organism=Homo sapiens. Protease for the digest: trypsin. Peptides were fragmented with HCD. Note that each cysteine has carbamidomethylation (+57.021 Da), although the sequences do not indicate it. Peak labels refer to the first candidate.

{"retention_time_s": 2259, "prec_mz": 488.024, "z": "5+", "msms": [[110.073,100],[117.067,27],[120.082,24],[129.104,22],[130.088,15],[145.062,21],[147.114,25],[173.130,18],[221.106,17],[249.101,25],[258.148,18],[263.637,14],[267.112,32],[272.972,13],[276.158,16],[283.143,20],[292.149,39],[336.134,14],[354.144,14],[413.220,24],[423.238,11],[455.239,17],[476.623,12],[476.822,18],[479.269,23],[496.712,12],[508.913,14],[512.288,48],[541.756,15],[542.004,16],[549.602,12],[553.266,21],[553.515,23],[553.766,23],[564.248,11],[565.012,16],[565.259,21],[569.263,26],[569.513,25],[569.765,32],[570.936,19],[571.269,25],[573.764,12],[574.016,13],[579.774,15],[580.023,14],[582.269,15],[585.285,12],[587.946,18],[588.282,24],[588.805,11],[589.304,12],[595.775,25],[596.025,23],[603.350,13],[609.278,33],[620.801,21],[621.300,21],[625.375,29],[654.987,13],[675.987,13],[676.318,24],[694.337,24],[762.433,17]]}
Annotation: 147.114 y1 +K; 276.158 y2 +E; 413.220 y3 +H; 512.288 y4 +V; 625.375 y5 +I; 762.433 y6 +H; 455.239 y7(2+) +M[+15.9949]; 585.285 y9(2+) +ME; 620.801 y10(2+) +A; 694.337 y11(2+) +F; 508.913 y12(3+) +H; 570.936 y14(3+) +GE; 609.278 y15(3+) +D; 675.987 y17(3+) +SL; 476.623 y20(5+) +SEH; 145.062 b2 +GS; 129.104 y1-H2O; 130.088 y1-NH3; 258.148 y2-H2O; 423.238 y7-CH4SO(2+); 588.805 y10-CH4SO(2+); 117.067 a2; 336.134 int SEH-H2O; 354.144 int SEH; 479.269 int IVHE; 110.073 imm H; 120.082 imm F; 476.822 y20(5+)+i; 571.269 y14(3+)+i; 589.304 y10-CH4SO(2+)+i; 621.300 y10(2+)+i; 676.318 y17(3+)+i
Hits:
#1 GSEHSLDGEHFAMEM[+15.9949]HIVHEK [0.60]
#2 GSEHSLDGEHFAM[+15.9949]EMHIVHEK [0.35]
Same sequence; the site is what is uncertain.
Protein: Carbonic anhydrase 4 (CA4, P22748) | Position in protein: 125-145 | Protein's organism: Homo sapiens | Measured neutral mass: 2435.084 Da